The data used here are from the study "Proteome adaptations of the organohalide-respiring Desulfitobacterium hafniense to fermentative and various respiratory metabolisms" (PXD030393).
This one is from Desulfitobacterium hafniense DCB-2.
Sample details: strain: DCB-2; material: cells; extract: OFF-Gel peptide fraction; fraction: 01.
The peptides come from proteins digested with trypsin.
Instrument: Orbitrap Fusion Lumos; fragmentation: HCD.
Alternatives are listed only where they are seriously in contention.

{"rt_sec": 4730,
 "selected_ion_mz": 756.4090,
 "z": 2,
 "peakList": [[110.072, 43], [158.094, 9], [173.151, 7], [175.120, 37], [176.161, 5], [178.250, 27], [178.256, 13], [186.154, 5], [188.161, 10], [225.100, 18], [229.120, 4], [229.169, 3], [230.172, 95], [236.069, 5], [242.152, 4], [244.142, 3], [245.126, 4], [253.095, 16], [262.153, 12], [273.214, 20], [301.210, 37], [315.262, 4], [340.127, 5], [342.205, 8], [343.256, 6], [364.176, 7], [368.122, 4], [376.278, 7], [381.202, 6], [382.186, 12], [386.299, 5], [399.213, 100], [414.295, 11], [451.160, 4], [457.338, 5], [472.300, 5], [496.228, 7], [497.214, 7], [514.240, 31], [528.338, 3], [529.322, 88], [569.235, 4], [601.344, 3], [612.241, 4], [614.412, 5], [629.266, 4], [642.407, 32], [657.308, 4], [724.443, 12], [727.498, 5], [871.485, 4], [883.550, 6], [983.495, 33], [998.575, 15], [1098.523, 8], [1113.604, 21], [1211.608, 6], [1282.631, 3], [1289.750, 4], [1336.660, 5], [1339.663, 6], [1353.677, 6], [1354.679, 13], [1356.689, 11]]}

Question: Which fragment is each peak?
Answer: y1+ (175.120), y2+ (262.153), y3+ (399.213), y4+ (514.240), y5+ (629.266), y8+ (983.495), y9+ (1098.523), y10+ (1211.608), b1+ (301.210), b2+ (414.295), b3+ (529.322), b4+ (642.407), b6+ (883.550), b7+ (998.575), b8+ (1113.604), y1-NH3+ (158.094), y2-H2O+ (244.142), y2-NH3+ (245.126), y3-H2O+ (381.202), y3-NH3+ (382.186), y4-H2O+ (496.228), y4-NH3+ (497.214), y5-NH3+ (612.241), a1+ (273.214), a2+ (386.299), a4+ (614.412), internal HS (225.100), internal LD (229.120), internal LQ (242.152), internal DH (253.095), internal DHS (340.127), internal LDL (342.205), internal DDH (368.122), H immonium (110.072), whole tag (230.172)

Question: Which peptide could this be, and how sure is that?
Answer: (+229.16)-ALDLLQDDHSR
Match confidence: 99%

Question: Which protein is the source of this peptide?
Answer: Methyltransferase FkbM family (Dhaf_4179, B8FTU5), residues 159 to 169.

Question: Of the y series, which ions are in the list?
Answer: y1, y2, y3, y4, y5, y8, y9 and y10.

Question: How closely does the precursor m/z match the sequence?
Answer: The expected m/z is 756.4044, making the error +6.1 ppm.

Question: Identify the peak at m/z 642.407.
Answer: It is b4+ at m/z 642.407: the first 4 residues (ALDL), charge 1+.